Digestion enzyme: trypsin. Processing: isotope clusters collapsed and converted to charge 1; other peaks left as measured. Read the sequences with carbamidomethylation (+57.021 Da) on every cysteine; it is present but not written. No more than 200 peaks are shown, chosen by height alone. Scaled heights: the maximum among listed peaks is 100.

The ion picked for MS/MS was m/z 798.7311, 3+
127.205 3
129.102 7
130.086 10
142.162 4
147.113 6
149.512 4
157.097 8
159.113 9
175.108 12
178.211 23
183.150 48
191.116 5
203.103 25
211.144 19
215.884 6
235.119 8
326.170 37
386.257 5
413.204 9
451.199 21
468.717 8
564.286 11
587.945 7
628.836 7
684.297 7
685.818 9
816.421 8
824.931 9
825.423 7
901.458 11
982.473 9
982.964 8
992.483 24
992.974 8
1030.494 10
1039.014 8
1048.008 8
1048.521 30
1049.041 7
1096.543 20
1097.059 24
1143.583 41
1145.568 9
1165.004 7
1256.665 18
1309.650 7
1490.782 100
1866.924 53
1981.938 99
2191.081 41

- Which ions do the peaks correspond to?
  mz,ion
147.113,y1
451.199,y4
564.286,y5
901.458,y8
1030.494,y9
1143.583,y10
1256.665,y11
628.836,y11(2+)
1490.782,y13
824.931,y15(2+)
1866.924,y17
1981.938,y18
1048.008,y19(2+)
1096.543,y20(2+)
203.103,b2
129.102,y1-H2O
130.086,y1-NH3
816.421,y15-NH3(2+)
982.473,y18-H2O(2+)
1039.014,y19-H2O(2+)
175.108,a2
183.150,int. PL-CO
211.144,int. PL
235.119,int. PH
326.170,int. PLD
413.204,int. PLDS

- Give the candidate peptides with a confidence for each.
  TTPLDSMGTPHILEHTVLCGSK
Chance of being right: 0.99
Alternatives: none in contention

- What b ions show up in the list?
  b2.